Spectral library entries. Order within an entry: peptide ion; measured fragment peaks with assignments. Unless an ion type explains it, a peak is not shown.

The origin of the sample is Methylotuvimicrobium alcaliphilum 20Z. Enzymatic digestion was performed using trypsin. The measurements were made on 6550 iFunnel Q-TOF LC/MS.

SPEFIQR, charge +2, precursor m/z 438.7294
70.065|37 immonium P
86.096|100 immonium L/I
102.055|18 immonium E
120.082|13 immonium F
157.097|42 a2
175.121|16 y1
185.093|34 b2
303.177|19 y2
314.133|21 b3
395.215|80 y6^2
416.257|28 y3
429.731|17 parent-H2O^2
430.224|14 parent-NH3^2
563.327|47 y4
692.368|56 y5
Posterior probability: 0.99

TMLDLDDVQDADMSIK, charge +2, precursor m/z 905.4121
72.080|18 immonium V
86.096|31 immonium L/I
101.069|22 immonium Q
147.111|14 y1
205.100|63 a2
229.116|26 int. LD
233.095|100 b2
245.131|7 int. ML
346.181|22 b3
347.228|24 y3
360.156|7 int. MLD
443.194|12 b4-H2O
461.204|57 b4
478.268|22 y4
546.294|7 a5
556.277|12 b5-H2O
574.291|7 b5
575.289|8 y5-H2O
593.294|9 y5
664.325|8 y6
689.319|26 b6
732.839|6 y13^2
779.357|20 y7
780.362|20 y14-H2O^2
789.386|11 y14^2
804.338|6 b7
896.907|12 parent-NH3^2
903.410|7 b8
1006.490|19 y9
1121.508|20 y10
1219.514|6 y11-NH3
1236.536|37 y11
1349.623|12 y12
1464.667|14 y13
Posterior probability: 0.99

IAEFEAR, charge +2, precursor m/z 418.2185
86.097|100 immonium L/I
102.054|3 immonium E
157.134|34 a2
175.116|3 y1
185.131|58 b2
246.155|10 y2
277.118|2 int. EF
286.175|1 a3
375.198|6 y3
409.212|3 parent-H2O^2
522.266|20 y4
633.298|2 y5-H2O
651.310|46 y5
722.346|46 y6
Posterior probability: 0.99